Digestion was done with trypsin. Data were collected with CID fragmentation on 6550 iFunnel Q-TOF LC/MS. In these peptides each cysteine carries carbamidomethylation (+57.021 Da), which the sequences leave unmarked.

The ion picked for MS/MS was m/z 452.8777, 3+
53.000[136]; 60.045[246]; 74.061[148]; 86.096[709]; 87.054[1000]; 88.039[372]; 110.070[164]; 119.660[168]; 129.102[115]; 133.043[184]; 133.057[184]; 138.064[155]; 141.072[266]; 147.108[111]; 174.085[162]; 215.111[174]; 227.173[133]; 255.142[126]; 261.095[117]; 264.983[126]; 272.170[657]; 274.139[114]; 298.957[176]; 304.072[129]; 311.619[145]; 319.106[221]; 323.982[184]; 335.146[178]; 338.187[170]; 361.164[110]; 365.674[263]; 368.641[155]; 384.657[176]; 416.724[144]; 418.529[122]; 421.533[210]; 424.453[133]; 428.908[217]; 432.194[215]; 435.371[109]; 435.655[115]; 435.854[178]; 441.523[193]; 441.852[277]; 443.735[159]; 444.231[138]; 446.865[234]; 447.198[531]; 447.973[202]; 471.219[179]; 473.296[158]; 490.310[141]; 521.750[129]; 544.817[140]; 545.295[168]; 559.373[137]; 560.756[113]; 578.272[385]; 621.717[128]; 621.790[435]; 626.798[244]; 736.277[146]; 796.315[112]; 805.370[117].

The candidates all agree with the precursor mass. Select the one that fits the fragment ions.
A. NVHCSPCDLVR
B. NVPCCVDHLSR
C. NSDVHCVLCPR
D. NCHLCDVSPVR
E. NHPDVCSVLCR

The answer is C. Ion types: b and y; matched: 1 for A, 1 for B, 6 for C, 1 for D and 2 for E.

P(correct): 99%
What each peak is: 60.045 imm(S) | 86.096 imm(L/I) | 87.054 a1+ | 88.039 imm(D) | 110.070 imm(H) | 133.043 imm(C(cam)) | 174.085 a2+ | 255.142 y2-NH3+ | 272.170 y2+ | 432.194 y3+ | 446.865 prec-H2O+++ | 447.198 prec-NH3+++ | 471.219 y7++ | 545.295 y4+ | 578.272 y9++ | 621.790 y10++